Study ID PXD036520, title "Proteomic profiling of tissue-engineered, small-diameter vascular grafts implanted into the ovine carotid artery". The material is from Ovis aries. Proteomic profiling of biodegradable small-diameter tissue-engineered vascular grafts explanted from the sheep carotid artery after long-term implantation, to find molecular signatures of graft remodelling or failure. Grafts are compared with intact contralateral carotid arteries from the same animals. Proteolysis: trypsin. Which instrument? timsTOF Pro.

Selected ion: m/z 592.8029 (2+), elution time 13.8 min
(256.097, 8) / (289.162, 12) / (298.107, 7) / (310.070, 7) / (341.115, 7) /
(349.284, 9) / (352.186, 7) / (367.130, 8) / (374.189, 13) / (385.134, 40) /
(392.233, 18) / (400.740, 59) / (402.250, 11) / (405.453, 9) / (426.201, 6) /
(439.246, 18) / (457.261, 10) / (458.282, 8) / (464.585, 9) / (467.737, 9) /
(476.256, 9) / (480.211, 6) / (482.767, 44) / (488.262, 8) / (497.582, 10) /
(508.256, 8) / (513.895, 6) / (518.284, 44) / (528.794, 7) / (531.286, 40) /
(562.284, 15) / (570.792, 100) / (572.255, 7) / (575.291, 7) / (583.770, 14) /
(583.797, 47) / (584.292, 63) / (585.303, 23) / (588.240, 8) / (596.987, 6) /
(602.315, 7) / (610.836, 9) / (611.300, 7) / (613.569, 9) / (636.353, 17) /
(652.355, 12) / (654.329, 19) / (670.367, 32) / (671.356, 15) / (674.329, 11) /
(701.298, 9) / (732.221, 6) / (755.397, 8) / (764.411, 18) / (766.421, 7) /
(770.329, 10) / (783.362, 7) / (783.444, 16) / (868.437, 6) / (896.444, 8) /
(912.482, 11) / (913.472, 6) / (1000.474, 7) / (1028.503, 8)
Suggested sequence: TN(-nh3)GEIREINR - 35%
Matched peaks:
(256.097, 8) (b3) / (289.162, 12) (y2) / (298.107, 7) (?) / (310.070, 7) (?) / (341.115, 7) (?) /
(349.284, 9) (?) / (352.186, 7) (?) / (367.130, 8) (b4-H2O) / (374.189, 13) (?) / (385.134, 40) (b4) /
(392.233, 18) (y6-NH3++) / (400.740, 59) (y6++) / (402.250, 11) (y3) / (405.453, 9) (?) / (426.201, 6) (?) /
(439.246, 18) (?) / (457.261, 10) (?) / (458.282, 8) (?) / (464.585, 9) (?) / (467.737, 9) (?) /
(476.256, 9) (?) / (480.211, 6) (b5-H2O) / (482.767, 44) (?) / (488.262, 8) (?) / (497.582, 10) (?) /
(508.256, 8) (?) / (513.895, 6) (?) / (518.284, 44) (?) / (528.794, 7) (?) / (531.286, 40) (y4) /
(562.284, 15) (?) / (570.792, 100) (?) / (572.255, 7) (?) / (575.291, 7) (?) / (583.770, 14) (?) /
(583.797, 47) (precursor-H2O++) / (584.292, 63) (precursor-NH3++) / (585.303, 23) (?) / (588.240, 8) (?) / (596.987, 6) (?) /
(602.315, 7) (?) / (610.836, 9) (?) / (611.300, 7) (?) / (613.569, 9) (?) / (636.353, 17) (?) /
(652.355, 12) (?) / (654.329, 19) (b6) / (670.367, 32) (y5-NH3) / (671.356, 15) (?) / (674.329, 11) (?) /
(701.298, 9) (?) / (732.221, 6) (?) / (755.397, 8) (?) / (764.411, 18) (?) / (766.421, 7) (?) /
(770.329, 10) (?) / (783.362, 7) (b7) / (783.444, 16) (y6-NH3) / (868.437, 6) (?) / (896.444, 8) (b8) /
(912.482, 11) (y7-NH3) / (913.472, 6) (?) / (1000.474, 7) (?) / (1028.503, 8) (?)